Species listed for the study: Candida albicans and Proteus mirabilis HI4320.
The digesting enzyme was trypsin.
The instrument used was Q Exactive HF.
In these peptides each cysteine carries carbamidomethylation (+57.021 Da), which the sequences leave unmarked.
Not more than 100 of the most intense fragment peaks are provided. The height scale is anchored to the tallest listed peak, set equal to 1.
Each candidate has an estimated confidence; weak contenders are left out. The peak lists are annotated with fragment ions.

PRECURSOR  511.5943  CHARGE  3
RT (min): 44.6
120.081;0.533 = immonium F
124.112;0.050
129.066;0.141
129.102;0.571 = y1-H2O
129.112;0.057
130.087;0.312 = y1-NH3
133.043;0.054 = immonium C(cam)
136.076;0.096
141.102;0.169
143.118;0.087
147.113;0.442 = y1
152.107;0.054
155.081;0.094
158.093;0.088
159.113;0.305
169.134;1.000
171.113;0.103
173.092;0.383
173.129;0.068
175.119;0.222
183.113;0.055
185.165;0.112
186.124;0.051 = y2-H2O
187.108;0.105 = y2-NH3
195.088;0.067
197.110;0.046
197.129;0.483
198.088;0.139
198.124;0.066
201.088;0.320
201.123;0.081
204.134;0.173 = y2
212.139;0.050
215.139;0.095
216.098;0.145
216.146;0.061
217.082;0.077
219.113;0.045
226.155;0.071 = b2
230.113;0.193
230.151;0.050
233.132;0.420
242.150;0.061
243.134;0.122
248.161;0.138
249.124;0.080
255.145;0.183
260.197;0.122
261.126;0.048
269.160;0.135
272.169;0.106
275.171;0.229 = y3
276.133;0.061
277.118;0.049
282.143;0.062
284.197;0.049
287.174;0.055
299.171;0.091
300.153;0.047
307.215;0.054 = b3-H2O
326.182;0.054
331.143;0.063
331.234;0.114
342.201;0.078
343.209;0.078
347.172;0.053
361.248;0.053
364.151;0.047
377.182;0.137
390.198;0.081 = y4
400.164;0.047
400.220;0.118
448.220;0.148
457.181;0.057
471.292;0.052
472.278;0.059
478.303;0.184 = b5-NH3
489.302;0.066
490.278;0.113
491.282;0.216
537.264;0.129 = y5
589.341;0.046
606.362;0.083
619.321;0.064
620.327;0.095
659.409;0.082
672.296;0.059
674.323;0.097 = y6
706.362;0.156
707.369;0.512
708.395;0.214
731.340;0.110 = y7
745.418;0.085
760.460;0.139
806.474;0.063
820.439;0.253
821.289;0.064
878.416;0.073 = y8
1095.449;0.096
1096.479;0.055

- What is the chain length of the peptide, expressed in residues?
  Number of residues: 14.

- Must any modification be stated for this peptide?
  None.

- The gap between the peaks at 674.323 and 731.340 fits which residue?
  The peaks are 57.017 apart, matching glycine (G) with residue mass 57.021.

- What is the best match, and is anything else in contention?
  - KPVIGCFGHFDAGK [99%]
Likely co-fragmented peptide: AGSVTQFAIK (2+), giving 129.066 -> b2, 216.098 -> b3, 260.197 -> y2, 331.234 -> y3, 606.362 -> y5, 806.474 -> y7